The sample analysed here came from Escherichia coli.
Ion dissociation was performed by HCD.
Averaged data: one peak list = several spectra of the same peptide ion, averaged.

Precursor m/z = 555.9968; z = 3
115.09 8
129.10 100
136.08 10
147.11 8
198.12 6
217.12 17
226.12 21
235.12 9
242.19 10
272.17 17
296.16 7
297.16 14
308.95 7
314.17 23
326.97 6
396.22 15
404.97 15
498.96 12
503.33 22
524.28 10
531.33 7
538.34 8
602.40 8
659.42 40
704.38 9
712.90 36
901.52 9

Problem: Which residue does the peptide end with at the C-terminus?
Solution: Lysine, symbol K.

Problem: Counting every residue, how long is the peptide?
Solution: Residue count: 15.

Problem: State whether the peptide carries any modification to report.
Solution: Negative.

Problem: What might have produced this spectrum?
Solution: KLPQAVQNQGVTVRK (0.99)

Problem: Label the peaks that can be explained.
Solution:
ion	m/z
y1-H2O	129.10
y1	147.11
b2	242.19
int PQA	297.16
int PQAV	396.22
y4	503.33
b10-NH3 2+	524.28
b5	538.34
y5	602.40
y6	659.42
y13-NH3 2+	704.38
y13 2+	712.90
y8	901.52

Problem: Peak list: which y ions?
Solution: y1, y4, y5, y6, y8 and y13.

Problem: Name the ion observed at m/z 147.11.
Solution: m/z 147.11 represents y1, namely the last residue (K), charge 1+.

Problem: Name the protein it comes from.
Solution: Probable aminoglycoside efflux pump (acrD, P24177), residues 117 to 131.